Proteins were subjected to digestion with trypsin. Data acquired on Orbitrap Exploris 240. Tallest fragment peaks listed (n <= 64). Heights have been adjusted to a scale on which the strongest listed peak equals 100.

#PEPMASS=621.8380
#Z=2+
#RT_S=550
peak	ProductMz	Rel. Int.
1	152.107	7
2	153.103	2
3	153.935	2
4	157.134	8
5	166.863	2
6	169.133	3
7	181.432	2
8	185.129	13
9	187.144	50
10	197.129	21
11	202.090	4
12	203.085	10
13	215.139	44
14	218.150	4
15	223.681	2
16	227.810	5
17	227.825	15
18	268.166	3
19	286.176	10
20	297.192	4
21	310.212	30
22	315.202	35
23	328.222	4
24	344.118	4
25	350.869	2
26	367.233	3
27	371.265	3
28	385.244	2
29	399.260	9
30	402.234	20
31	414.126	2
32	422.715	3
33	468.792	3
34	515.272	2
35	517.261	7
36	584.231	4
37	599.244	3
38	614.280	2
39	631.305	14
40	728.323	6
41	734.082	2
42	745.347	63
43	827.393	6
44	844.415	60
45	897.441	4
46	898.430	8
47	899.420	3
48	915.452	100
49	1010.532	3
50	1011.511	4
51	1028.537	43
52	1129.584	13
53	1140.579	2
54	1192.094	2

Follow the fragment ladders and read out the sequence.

Neutral mass 1241.661 Da (precursor m/z 621.8380, 2+).

y ions read from the C-terminal end; the starting point is water plus a proton (19.018):
y2 218.150: +199.132 = possibly A + K
y3 315.202: +97.052 = P
y4 402.234: +87.032 = S
y5 517.261: +115.027 = D
y6 631.305: +114.044 = N
y7 745.347: +114.042 = N
y8 844.415: +99.068 = V
y9 915.452: +71.037 = A
y10 1028.537: +113.085 = L/I
y11 1129.584: +101.047 = T
Subtracting the last y ion from MH+: 113.08 = L/I

b ions, from the N-terminus, starting at a proton (1.007):
b2 215.139: +214.132 = possibly L/I + T
b3 328.222: +113.083 = L/I
b4 399.260: +71.038 = A

Together the steps give LTLAVNNDSP[199.132], with each open stretch written as its mass. I and L are not distinguished.

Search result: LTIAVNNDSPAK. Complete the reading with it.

- AK: calculated 199.132, observed 199.132
Whole peptide: calculated 1241.662 Da, measured 1241.661.

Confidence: high, 99%
What each peak is:
915.45 y(9)
745.35 y(7)
844.42 y(8)
187.14 a(2)
215.14 b(2)
1028.54 y(10)
315.20 y(3)
310.21 b(3)-H2O
197.13 b(2)-H2O
402.23 y(4)
631.31 y(6)
185.13 int IA
1129.58 y(11)
286.18 int TIA
399.26 b(4)
157.13 int IA-CO
898.43 y(9)-NH3
517.26 y(5)
728.32 y(7)-NH3
827.39 y(8)-NH3
328.22 b(3)
897.44 y(9)-H2O
218.15 y(2)
297.19 y(3)-H2O
1011.51 y(10)-NH3
344.12 int NND
371.27 a(4)
422.72 y(8)(2+)
268.17 int TIA-H2O
1010.53 y(10)-H2O
614.28 y(6)-NH3
385.24 int TIAV